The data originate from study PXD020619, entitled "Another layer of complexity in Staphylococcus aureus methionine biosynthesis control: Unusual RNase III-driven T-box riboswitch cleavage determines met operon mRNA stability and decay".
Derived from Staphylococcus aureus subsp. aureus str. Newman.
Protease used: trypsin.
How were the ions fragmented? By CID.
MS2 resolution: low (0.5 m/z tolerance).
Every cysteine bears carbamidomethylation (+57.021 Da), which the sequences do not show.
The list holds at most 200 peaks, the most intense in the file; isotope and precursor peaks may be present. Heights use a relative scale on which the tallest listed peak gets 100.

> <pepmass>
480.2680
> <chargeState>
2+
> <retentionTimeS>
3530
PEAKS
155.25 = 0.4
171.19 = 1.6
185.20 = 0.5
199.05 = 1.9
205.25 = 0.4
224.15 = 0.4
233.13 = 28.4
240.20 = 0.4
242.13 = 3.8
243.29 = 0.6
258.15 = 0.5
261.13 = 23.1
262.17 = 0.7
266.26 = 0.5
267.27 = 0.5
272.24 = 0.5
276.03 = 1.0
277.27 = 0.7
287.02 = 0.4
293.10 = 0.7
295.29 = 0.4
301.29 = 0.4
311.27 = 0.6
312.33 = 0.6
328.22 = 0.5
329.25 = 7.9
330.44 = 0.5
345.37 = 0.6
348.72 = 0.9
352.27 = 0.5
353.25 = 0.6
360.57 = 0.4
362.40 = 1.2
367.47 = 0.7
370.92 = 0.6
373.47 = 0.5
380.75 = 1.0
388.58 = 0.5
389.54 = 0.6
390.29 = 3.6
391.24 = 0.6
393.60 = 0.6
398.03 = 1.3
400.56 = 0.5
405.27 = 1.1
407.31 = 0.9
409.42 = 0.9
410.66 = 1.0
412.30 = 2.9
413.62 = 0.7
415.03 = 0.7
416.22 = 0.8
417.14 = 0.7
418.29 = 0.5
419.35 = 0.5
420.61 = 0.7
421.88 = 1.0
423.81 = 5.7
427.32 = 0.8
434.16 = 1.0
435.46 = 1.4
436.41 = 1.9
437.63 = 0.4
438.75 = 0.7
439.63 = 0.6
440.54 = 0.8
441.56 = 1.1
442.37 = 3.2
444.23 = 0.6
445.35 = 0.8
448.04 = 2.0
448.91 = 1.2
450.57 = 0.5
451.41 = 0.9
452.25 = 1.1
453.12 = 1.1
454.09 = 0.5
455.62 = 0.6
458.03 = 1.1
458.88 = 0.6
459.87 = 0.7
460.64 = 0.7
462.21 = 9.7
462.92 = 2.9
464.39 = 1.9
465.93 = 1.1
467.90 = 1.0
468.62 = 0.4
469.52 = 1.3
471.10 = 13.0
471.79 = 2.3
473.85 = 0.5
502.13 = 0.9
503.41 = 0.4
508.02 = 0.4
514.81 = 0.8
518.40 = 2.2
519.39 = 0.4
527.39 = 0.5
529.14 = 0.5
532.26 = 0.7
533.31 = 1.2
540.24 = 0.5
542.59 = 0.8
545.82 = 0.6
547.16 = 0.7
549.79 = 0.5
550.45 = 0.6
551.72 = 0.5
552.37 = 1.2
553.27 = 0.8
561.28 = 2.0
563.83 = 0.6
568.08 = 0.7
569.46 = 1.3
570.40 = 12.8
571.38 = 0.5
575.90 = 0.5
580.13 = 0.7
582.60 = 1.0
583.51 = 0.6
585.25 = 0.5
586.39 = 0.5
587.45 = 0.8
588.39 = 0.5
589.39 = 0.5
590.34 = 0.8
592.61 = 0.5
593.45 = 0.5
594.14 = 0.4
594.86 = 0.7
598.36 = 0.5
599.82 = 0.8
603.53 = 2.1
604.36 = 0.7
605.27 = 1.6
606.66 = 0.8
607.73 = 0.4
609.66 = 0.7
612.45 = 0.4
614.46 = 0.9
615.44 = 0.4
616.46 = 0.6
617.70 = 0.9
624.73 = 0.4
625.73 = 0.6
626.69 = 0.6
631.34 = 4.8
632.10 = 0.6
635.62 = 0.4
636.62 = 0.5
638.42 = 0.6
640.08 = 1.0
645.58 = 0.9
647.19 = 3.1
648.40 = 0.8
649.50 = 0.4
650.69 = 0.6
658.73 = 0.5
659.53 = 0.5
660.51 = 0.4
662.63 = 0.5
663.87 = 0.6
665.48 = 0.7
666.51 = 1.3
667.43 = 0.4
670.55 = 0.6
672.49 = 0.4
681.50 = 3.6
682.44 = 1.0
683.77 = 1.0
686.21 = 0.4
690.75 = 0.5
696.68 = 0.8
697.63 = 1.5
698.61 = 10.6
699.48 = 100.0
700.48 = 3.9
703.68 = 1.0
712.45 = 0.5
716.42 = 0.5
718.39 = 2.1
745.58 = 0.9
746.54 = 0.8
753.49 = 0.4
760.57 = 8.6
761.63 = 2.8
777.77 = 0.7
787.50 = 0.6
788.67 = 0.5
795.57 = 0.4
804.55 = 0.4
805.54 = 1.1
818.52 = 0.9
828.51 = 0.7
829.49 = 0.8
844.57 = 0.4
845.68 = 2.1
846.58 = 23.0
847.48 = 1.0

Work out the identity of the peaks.
699.48 y6, 233.13 a2, 261.13 b2, 846.58 y7, 471.10 precursor-H2O 2+, 570.40 y5, 329.25 y3, 423.81 y7 2+, 631.34 b5, 242.13 y2, 390.29 b3, 681.50 y6-H2O, 442.37 y4, 518.40 b4, 718.39 b6, 682.44 y6-H2O 13C, 847.48 y7 13C, 391.24 b3 13C, 571.38 y5 13C, 519.39 b4 13C

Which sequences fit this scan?
  IFEQLSSK(+8.01) - high, 99%

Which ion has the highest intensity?
At m/z 699.48: y6, corresponding to the last 6 residues (EQLSSK), charge 1+.